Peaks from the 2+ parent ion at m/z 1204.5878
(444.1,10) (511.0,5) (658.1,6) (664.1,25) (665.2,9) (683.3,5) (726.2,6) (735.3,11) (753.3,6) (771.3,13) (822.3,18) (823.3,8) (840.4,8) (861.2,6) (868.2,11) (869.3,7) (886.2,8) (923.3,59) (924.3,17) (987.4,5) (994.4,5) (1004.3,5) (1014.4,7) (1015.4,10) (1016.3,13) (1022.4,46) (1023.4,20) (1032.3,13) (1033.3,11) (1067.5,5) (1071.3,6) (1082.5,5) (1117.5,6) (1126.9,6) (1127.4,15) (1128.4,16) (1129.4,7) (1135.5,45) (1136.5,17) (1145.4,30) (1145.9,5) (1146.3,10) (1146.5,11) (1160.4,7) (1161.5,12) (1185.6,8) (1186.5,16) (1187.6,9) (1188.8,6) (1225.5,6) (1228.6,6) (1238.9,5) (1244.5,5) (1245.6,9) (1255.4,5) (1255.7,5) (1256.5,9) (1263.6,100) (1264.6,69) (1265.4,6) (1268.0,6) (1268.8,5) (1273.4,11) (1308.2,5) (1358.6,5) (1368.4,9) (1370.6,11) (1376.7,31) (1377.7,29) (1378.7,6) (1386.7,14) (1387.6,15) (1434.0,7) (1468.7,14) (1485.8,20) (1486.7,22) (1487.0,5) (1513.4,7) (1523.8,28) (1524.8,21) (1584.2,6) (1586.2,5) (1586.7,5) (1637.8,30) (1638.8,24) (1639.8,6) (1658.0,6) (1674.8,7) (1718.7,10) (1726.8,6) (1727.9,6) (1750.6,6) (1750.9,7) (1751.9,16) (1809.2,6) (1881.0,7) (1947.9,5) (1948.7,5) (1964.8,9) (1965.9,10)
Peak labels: y4 = 444.1; y6 +GY = 664.1; y7 +A = 735.3; y8 +S = 822.3; y9 +T = 923.3; y10 +V = 1022.4; y11 +L = 1135.5; y13 +GA = 1263.6; y14 +I = 1376.7; y15 +F = 1523.8; y16 +N = 1637.8; y17 +L = 1750.9; b7 = 658.1; b8 +L = 771.3; b10 +NF = 1032.3; b11 +I = 1145.4; b13 +GA = 1273.4; b14 +L = 1386.7; b15 +V = 1485.8; b16 +T = 1586.7; b20 = 1964.8; y13-18 = 1245.6; b8-18 = 753.3; b9-17 = 868.2; b10-18 = 1014.4; b10-17 = 1015.4; b11-18 = 1127.4; b11-17 = 1128.4; b12-17 = 1185.6; b13-18 = 1255.4; b13-17 = 1256.5; b15-17 = 1468.7; b18-18 = 1726.8; b20-17 = 1947.9; y6 iso1 = 665.2; y8 iso1 = 823.3; b9-17 iso1 = 869.3; y9 iso1 = 924.3; y10 iso1 = 1023.4; b11-17 iso1 = 1129.4; y11 iso1 = 1136.5; y13 iso1 = 1264.6; y14 iso1 = 1377.7; b15 iso1 = 1486.7; y15 iso1 = 1524.8; y16 iso1 = 1638.8; b20-17 iso1 = 1948.7; b20 iso1 = 1965.9
Best match: GGEGVEELNFIGALVTSAGYGPDR
How sure: very strong
Mods: none; Formula: C105H162N28O37; Error: -1.9 ppm; Matched intensity: 71%; Order not fixed by the main ion series: G1-E7, G12-A13, G19-Y20, G21-R24

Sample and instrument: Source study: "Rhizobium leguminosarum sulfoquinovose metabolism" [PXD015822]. In terms of species, the sample is from Rhizobium cf. leguminosarum. Conditions of this sample: material: whole cell lysate; treatment: sulfoquinovose. The proteins were cleaved with trypsin. MS/MS on LTQ Orbitrap Elite, fragmentation by CID. MS2 resolution: low (0.5 m/z tolerance).